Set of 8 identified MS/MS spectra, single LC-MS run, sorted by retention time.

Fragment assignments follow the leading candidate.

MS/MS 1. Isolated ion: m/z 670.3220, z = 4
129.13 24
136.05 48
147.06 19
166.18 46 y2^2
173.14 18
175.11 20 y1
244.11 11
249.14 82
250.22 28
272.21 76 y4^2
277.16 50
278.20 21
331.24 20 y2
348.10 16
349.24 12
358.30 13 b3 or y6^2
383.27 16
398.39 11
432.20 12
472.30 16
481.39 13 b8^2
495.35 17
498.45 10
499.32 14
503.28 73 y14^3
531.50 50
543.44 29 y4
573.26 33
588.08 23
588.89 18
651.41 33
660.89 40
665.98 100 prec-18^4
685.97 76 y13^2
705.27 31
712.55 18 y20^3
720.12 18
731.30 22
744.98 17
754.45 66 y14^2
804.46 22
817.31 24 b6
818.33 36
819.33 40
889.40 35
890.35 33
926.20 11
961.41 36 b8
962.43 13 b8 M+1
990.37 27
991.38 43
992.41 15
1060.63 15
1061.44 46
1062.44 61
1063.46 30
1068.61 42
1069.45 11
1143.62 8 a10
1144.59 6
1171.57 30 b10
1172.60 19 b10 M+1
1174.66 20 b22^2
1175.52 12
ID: SNRWSWGSPLHGSSSIHSGDPDRR
Probability correct: 0.90
Alternatives: none close
Chemical formula: C113H168N40O37
Calculated monoisotopic mass: 2677.2494 Da
Precursor error: +3.5 ppm
Share of listed intensity explained: 37%
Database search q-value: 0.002

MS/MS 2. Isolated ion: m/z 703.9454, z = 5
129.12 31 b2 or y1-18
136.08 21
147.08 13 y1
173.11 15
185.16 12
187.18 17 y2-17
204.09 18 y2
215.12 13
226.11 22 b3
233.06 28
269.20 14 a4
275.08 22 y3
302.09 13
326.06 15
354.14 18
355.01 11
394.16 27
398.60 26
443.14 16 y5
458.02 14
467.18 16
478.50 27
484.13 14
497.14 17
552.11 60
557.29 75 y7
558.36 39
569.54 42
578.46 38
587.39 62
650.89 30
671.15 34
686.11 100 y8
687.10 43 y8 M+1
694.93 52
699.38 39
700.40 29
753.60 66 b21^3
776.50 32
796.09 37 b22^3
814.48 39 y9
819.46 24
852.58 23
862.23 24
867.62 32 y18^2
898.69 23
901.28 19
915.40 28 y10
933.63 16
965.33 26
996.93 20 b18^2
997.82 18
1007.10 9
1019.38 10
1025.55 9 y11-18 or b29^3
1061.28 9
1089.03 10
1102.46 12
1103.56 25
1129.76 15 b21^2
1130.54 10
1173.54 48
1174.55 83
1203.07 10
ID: AGPAWM[Oxidation]VTRSEGHEEKPLPPAQSQTQEGGPAAGK
Probability correct: 0.90
Alternatives: none close
Chemical formula: C150H235N45O51S
Calculated monoisotopic mass: 3514.6899 Da
Precursor error: +0.2 ppm
Share of listed intensity explained: 35%
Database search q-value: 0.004

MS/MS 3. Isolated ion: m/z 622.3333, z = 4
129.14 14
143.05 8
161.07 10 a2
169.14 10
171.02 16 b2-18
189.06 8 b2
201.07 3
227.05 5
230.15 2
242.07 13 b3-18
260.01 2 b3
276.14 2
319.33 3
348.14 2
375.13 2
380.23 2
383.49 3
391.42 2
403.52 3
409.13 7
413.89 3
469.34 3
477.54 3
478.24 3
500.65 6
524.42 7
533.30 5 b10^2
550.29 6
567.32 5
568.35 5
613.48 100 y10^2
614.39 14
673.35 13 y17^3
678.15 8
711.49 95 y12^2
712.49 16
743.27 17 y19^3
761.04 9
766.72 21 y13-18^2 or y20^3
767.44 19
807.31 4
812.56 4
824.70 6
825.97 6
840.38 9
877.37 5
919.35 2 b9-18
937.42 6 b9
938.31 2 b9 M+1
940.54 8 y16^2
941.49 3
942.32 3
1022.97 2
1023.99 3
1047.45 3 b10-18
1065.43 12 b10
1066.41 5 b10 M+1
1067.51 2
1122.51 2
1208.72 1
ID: STAPLHSDQQPVPEQLRIQVSR
Probability correct: 0.90
Alternatives: none close
Chemical formula: C106H176N34O35
Calculated monoisotopic mass: 2485.3037 Da
Precursor error: +0.1 ppm
Share of listed intensity explained: 60%
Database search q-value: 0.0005

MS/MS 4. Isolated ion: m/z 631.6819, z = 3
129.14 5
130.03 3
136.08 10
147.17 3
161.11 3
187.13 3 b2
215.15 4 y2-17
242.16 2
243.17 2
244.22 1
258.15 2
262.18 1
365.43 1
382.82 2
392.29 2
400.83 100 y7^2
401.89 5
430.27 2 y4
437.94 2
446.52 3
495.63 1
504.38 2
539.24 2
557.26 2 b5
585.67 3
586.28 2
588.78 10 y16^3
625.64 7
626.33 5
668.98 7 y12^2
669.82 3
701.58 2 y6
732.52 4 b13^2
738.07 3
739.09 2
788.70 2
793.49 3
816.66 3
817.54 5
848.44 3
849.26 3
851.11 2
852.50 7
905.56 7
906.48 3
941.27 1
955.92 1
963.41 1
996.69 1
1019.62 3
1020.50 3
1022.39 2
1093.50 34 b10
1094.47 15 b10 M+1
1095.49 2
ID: EGITRPPQVDVRDVVGR
Probability correct: 0.90
Alternatives: none close
Chemical formula: C80H137N27O26
Calculated monoisotopic mass: 1892.0228 Da
Precursor error: +0.6 ppm
Share of listed intensity explained: 58%
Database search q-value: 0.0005

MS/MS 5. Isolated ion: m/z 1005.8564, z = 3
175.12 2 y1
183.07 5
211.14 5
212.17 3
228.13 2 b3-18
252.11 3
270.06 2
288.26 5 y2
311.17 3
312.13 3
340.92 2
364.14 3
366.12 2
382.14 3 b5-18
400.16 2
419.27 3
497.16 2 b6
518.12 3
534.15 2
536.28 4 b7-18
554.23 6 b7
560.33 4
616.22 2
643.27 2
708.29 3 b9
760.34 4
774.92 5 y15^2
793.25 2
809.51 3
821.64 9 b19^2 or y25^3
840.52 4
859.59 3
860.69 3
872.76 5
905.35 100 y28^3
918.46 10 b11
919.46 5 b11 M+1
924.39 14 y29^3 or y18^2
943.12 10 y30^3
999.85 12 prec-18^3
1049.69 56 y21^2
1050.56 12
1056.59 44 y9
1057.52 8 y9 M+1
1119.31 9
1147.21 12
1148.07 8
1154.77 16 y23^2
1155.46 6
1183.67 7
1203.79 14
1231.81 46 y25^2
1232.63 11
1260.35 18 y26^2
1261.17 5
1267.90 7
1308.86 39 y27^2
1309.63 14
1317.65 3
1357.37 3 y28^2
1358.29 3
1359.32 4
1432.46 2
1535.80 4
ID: STGGPPGPGPLPGPQGLSSSSGSRELLGAELR
Probability correct: 0.90
Alternatives: none close
Chemical formula: C128H211N39O45
Calculated monoisotopic mass: 3014.5421 Da
Precursor error: +1.7 ppm
Share of listed intensity explained: 68%
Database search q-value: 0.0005

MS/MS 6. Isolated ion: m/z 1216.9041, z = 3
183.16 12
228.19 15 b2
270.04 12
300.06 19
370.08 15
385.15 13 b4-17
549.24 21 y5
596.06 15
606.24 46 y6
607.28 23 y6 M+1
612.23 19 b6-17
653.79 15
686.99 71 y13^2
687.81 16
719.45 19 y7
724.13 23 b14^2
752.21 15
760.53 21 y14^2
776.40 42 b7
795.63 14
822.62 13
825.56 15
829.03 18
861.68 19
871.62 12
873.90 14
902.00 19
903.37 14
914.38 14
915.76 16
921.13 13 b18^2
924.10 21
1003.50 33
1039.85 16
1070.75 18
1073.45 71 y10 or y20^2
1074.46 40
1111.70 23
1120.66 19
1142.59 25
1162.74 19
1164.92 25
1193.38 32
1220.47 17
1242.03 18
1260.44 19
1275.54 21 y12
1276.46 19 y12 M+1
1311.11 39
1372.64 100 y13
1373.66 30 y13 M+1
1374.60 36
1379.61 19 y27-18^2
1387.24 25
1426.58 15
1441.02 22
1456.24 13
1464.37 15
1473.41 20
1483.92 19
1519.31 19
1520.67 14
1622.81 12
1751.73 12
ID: INSSVKFPSGNTVDGYSSSDSFPSDPEQIGSSVTR
Probability correct: 0.90
Alternatives: none close
Chemical formula: C155H238N42O60
Calculated monoisotopic mass: 3647.6863 Da
Precursor error: +1.1 ppm
Share of listed intensity explained: 40%
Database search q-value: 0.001

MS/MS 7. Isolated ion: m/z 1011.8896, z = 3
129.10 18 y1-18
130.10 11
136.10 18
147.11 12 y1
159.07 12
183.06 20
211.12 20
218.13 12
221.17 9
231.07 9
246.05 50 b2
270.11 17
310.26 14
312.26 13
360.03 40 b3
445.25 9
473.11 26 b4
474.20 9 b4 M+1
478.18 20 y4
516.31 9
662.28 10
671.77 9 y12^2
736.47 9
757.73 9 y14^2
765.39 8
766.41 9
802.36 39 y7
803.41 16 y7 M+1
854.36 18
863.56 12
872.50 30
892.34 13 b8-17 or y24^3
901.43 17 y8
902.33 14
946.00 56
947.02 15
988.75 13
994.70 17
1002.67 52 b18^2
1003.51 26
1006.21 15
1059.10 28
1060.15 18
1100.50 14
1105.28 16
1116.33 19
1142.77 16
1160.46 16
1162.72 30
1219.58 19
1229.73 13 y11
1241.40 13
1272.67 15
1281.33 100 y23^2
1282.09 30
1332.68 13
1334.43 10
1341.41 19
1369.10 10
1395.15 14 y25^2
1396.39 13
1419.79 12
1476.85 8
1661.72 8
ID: NMNLPEIPRNINIGDISIKVPNLPSFK
Probability correct: 0.90
Alternatives: none close
Chemical formula: C136H225N37O39S
Calculated monoisotopic mass: 3032.6481 Da
Precursor error: -0.4 ppm
Share of listed intensity explained: 38%
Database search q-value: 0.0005

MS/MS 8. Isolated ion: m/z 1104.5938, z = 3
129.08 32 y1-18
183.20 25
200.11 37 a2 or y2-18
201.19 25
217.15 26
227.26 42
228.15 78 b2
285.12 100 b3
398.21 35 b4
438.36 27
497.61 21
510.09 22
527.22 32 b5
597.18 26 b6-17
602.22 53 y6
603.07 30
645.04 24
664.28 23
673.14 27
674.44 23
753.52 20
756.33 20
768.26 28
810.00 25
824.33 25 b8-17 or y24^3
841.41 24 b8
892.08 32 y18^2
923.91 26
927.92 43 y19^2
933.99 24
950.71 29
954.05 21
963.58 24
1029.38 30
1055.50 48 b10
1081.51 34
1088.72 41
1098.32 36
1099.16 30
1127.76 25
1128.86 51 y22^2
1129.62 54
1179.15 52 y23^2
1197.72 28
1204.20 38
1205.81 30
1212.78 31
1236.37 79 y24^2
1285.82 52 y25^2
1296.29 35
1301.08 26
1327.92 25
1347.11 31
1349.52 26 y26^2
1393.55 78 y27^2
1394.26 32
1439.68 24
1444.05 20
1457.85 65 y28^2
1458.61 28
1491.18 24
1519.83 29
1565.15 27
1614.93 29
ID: NLGIESQVDVM[Oxidation]QQATNAILRGGTILAPTVSAK
Probability correct: 0.90
Alternatives: none close
Chemical formula: C141H243N41O48S
Calculated monoisotopic mass: 3310.7555 Da
Precursor error: +1.2 ppm
Share of listed intensity explained: 44%
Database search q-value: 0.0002

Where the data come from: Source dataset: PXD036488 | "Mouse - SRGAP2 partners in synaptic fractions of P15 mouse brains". The sample comes from Mus musculus. Sample conditions: strain: Swiss; material: brain synaptic membrane fraction; time: postnatal day 15; extract: co-immunoprecipitation, on-bead tryptic digest. The digesting enzyme was trypsin. The peptide ions were fragmented by HCD; the mass spectrometer was Orbitrap Fusion. MS2 resolution: low (0.5 m/z tolerance).